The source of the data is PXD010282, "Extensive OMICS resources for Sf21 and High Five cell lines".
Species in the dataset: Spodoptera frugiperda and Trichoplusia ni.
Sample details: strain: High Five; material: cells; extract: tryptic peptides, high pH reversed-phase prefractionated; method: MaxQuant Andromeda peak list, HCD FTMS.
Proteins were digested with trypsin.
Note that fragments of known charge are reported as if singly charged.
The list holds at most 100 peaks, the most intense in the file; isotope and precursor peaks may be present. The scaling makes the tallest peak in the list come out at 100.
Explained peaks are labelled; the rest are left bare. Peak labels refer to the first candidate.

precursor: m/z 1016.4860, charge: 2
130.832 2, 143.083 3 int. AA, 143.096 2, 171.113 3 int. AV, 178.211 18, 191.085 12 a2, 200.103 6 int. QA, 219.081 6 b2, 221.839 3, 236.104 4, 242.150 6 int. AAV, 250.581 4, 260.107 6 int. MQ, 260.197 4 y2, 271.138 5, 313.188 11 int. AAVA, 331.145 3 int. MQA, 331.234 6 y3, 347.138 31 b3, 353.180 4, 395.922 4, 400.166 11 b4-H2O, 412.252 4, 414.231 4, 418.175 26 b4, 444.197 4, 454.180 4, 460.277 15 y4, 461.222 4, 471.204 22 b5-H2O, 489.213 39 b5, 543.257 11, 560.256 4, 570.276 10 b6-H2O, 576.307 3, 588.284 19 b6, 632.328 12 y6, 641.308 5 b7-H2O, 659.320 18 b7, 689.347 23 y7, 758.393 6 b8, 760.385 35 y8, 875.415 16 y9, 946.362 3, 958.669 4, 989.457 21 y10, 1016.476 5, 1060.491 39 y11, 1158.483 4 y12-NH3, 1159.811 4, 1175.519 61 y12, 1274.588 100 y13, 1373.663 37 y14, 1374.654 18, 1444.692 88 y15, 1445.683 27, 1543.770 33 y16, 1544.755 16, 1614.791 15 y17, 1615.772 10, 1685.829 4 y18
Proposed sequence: SMQAAVAVVDANDAGGDEALK
Confidence in the match: 99%
Runners-up: none found
Modified residues: none; Formula: C83H138N24O33S; Calculated mass: 2030.9579 Da; Protein: UDP-glucose:glycoprotein glucosyltransferase (LOC113492729, A0A7E5VCZ8); Location: 329-349; Protein's organism: Trichoplusia ni